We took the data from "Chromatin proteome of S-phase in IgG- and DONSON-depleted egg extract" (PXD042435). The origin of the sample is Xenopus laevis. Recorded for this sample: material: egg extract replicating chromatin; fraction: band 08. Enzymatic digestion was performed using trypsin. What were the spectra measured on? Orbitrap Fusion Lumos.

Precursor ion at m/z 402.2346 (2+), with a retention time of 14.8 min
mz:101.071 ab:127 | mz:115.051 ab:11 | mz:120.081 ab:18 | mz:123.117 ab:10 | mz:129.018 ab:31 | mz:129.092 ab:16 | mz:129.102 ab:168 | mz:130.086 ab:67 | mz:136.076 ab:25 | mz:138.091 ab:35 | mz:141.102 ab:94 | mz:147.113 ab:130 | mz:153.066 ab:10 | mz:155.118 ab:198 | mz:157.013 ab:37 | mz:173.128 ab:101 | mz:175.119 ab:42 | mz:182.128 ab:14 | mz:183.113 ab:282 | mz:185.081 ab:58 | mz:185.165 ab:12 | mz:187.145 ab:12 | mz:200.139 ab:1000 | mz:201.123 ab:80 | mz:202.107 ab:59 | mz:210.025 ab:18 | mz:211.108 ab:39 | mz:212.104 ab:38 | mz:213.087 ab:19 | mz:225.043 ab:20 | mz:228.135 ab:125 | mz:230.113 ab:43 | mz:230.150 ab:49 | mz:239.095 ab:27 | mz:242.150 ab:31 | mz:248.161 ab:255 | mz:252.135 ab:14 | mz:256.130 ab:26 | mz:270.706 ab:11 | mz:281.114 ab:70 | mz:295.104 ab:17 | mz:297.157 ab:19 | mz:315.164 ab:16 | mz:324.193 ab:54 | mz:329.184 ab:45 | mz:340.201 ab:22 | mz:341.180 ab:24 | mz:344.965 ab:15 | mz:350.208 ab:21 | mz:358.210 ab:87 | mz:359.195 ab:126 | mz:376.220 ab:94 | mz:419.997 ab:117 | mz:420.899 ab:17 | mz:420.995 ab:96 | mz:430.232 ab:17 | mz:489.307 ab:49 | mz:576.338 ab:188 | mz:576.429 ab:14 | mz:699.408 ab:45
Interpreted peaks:
147.11 → y1
248.16 → y2
376.22 → y3
489.31 → y4
576.34 → y5
228.14 → b2
315.16 → b3
129.10 → y1-H2O
130.09 → y1-NH3
230.15 → y2-H2O
358.21 → y3-H2O
359.20 → y3-NH3
211.11 → b2-NH3
297.16 → b3-H2O
200.14 → a2
173.13 → int LS-CO
183.11 → int LS-H2O
201.12 → int LS
212.10 → int QT-H2O
230.11 → int QT
242.15 → int IQ
329.18 → int SIQ
430.23 → int SIQT
101.07 → Imm-Q
What it could be:
* NLSIQTK: 0.99
Formula: C34H62N10O12
Theoretical neutral mass: 802.4549 Da
Precursor mass error: -0.3 ppm
Intensity explained: 71%
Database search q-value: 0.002
Precursor neutral mass: 802.455 Da
Peptide ends: one end was not made by the enzyme
Order not shown by the fragments: N1-L2